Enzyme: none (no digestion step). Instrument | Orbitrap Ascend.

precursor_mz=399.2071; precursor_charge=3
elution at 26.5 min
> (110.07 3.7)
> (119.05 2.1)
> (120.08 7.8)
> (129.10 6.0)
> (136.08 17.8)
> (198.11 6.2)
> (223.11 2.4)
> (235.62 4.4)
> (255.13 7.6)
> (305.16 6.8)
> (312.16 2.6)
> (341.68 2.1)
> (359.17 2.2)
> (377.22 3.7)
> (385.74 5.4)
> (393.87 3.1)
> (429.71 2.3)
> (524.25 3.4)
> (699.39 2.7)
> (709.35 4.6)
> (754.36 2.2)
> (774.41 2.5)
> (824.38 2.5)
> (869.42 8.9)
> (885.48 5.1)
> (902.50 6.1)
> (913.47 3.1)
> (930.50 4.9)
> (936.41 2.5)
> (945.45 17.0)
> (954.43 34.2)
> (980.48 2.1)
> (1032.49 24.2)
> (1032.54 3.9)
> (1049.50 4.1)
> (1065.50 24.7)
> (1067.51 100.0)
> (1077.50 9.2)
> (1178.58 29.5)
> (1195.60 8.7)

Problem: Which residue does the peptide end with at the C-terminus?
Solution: Leucine or isoleucine (L/I)

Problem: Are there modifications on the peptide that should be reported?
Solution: No modification to report.

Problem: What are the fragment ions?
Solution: 709.35 y5 | 824.38 y6 | 980.48 y7 | 1067.51 y8 | 1049.50 y8-H2O | 235.62 b4-NH3^2 | 524.25 b8-NH3^2 | 1195.60 parent | 359.17 internal-SRD | 136.08 imm. Y

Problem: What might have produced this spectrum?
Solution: KSRDYEREI 99%